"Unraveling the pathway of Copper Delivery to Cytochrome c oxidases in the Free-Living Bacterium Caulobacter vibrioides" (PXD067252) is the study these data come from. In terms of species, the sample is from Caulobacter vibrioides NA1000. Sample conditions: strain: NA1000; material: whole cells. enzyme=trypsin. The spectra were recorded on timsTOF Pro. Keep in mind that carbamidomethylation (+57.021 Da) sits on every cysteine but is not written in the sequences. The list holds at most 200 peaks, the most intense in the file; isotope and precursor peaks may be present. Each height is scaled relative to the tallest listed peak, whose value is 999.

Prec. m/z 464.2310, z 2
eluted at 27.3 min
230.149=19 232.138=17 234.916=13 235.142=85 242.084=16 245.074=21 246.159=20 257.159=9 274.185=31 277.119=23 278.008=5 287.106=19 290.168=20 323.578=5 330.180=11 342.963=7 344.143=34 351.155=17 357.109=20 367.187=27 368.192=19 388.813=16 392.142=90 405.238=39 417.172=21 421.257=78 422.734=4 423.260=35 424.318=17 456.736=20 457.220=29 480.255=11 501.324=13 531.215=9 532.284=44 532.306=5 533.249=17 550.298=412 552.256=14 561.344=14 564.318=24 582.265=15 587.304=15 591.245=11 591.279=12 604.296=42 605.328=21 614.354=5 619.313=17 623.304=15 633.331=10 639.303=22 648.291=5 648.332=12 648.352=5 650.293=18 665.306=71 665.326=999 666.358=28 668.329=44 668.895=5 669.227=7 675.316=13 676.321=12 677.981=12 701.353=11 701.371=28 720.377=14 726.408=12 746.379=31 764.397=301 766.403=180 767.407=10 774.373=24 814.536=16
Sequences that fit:
#1 YVDEFVR (confidence 0.99)
Mods: none
Precursor error: -2.5 ppm
Explained intensity: 61%
Cleavages seen: 5 of 6
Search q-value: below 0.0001
Protein: AMP nucleosidase (amn, A0A0H3C461)
Location: 209-215
Residues the ladder does not order: V6-R7
Annotated peaks:
- a2, 235.142
- y2-NH3, 257.159
- y2, 274.185
- int. EF, 277.119
- int. VDE, 344.143
- y3, 421.257
- y4-H2O, 532.284
- y4, 550.298
- y5-NH3, 648.291
- y5, 665.326
- y6-H2O, 746.379
- y6, 764.397